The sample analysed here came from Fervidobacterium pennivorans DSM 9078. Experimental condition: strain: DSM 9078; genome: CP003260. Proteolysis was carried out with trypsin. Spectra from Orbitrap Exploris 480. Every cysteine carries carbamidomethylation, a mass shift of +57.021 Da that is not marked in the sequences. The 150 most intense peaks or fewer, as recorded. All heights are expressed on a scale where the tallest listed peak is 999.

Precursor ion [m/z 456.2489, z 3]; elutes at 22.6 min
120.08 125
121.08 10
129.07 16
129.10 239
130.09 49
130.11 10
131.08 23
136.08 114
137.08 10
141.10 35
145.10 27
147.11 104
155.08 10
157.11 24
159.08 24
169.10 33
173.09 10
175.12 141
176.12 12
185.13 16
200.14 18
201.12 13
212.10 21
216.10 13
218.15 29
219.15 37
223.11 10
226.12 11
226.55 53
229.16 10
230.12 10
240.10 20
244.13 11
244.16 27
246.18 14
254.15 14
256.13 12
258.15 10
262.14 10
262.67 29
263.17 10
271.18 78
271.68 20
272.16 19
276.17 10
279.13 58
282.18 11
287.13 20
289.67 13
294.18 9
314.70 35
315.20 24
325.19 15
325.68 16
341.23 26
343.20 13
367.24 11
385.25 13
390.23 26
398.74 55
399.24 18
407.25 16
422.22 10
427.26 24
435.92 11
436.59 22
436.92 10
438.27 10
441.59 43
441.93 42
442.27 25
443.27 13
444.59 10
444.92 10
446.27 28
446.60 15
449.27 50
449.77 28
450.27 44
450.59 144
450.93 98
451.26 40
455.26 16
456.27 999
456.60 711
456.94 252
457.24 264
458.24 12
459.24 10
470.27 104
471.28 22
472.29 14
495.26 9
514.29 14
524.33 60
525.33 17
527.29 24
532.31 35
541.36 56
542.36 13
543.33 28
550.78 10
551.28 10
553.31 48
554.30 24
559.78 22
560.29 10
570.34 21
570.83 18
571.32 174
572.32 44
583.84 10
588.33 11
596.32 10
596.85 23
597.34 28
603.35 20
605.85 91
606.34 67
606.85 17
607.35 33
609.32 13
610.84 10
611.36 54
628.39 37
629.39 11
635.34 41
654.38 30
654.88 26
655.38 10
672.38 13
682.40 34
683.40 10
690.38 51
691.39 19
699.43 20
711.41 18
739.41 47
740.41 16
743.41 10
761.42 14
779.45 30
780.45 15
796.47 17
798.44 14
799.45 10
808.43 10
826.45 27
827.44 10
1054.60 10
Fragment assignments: 147.11 = y1 +K; 246.18 = y2 +V; 532.31 = y5 +TNA; 603.35 = y6 +A; 690.38 = y7 +S; 761.42 = y8 +A; 200.14 = b2 +AK; 443.27 = b5 +GVS; 129.10 = y1-H2O; 130.09 = y1-NH3; 229.16 = y2-NH3; 514.29 = y5-H2O; 258.15 = y5-NH3^2+; 743.41 = y8-H2O; 120.08 = b3-H2O^2+; 136.08 = immonium Y; 130.11 = y1-H2O isotope; 137.08 = immonium Y isotope; 691.39 = y7 isotope
Peptide matches:
#1 AKGVSYASATNAVK - 99%
Monoisotopic mass: 1365.7252 Da
Precursor error: -0.3 ppm
Bonds covered: 8 of 13
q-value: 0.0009
Protein match: Mn-dependent transcriptional regulator (Ferpe_0383, H9UAI0)
Protein's organism: Fervidobacterium pennivorans
Further peaks fit a co-eluting peptide: RALETPASPIRR (3+, m/z 456.27): 175.12 = y1; 341.23 = b3; 470.27 = b4; 541.36 = y4; 571.32 = b5; 628.39 = y5; 699.43 = y6; 739.41 = b7; 826.45 = b8